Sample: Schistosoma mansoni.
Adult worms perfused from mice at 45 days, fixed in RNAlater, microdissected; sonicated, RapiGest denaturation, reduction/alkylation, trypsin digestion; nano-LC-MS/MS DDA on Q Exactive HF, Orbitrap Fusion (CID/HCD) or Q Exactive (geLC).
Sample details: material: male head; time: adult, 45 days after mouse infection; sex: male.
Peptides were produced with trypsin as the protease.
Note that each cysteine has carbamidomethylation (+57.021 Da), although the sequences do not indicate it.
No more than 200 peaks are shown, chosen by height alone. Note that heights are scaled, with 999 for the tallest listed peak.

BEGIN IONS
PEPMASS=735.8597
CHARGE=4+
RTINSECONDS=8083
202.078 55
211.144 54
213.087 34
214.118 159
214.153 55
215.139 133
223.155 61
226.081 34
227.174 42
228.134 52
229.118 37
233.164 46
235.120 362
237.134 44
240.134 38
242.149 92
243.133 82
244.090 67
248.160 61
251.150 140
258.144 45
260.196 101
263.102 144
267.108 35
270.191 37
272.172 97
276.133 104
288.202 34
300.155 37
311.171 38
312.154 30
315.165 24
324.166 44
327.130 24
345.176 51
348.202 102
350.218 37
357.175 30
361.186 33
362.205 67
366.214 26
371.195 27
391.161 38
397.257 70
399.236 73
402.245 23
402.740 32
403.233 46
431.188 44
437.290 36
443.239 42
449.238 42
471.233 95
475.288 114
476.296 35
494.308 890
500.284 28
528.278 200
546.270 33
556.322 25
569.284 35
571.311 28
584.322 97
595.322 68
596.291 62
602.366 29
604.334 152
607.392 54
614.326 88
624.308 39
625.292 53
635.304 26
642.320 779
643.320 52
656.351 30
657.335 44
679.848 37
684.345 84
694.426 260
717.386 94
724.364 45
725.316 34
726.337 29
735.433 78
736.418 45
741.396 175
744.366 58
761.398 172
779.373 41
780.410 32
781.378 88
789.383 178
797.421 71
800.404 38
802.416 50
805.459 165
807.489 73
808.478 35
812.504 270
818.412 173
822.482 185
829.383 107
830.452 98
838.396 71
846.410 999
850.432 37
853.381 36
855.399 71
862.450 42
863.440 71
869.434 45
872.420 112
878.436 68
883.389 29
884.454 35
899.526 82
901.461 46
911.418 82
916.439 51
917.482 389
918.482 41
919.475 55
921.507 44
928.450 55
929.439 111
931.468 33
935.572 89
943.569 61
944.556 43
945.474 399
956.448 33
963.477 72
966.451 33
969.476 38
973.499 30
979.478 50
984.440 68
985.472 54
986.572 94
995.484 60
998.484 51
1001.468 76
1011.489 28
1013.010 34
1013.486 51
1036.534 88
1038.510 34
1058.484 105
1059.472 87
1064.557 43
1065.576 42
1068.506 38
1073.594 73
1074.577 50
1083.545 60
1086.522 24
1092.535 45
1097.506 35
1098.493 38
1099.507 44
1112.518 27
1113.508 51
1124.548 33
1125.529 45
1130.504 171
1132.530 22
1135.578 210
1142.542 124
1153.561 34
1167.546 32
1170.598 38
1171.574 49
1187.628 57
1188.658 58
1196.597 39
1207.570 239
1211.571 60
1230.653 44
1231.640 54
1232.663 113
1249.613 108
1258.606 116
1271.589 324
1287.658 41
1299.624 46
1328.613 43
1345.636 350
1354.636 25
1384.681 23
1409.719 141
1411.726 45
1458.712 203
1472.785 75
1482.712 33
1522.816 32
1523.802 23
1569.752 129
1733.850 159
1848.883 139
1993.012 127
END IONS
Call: RIEENFGVFDFQLSKEEMHELNTK - almost certain
Modified residues: none
Formula: C130H198N34O42S
Error: -0.9 ppm
Matched intensity: 46%
Backbone bonds with an ion: 21 of 23
Protein match: Aldo-keto reductase, putative (G4LXS0)
Neutral mass: 2939.410 Da
Order not fixed by the main ion series: R1-I2, T23-K24
Peaks accounted for:
mz,ion
214.153,internal QL-CO
215.139,internal IE-CO
226.081,internal EN-H2O
228.134,internal LN
240.134,internal KE-H2O
242.149,internal QL
243.133,internal IE
244.090,internal EN
248.160,y2
258.144,internal KE
263.102,internal FD
267.108,internal HE
270.191,b2
276.133,internal FQ
345.176,y3-NH3
357.175,internal ELN
362.205,y3
371.195,y6++
391.161,internal ENF
399.236,b3
475.288,y4
476.296,y4 M+1
500.284,a4
528.278,b4
604.334,y5
614.326,a5
624.308,b5-H2O
625.292,b5-NH3
642.320,b5
643.320,b5 M+1
724.364,y6-NH3
741.396,y6
761.398,a6
789.383,b6
818.412,a7
829.383,b7-NH3
846.410,b7
855.399,y7-NH3
872.420,y7
916.439,y15-NH3++
917.482,a8
918.482,a8 M+1
928.450,b8-NH3
945.474,b8
984.440,y8-NH3
998.484,y16++
1001.468,y8
1064.557,a9
1092.535,b9
1112.518,y9-H2O
1113.508,y9-NH3
1130.504,y9
1207.570,b10
1258.606,y10
1271.589,y21++
1328.613,y11-NH3
1345.636,y11
1354.636,b11
1458.712,y12
1482.712,b12
1569.752,y13-NH3
1733.850,y14
1848.883,y15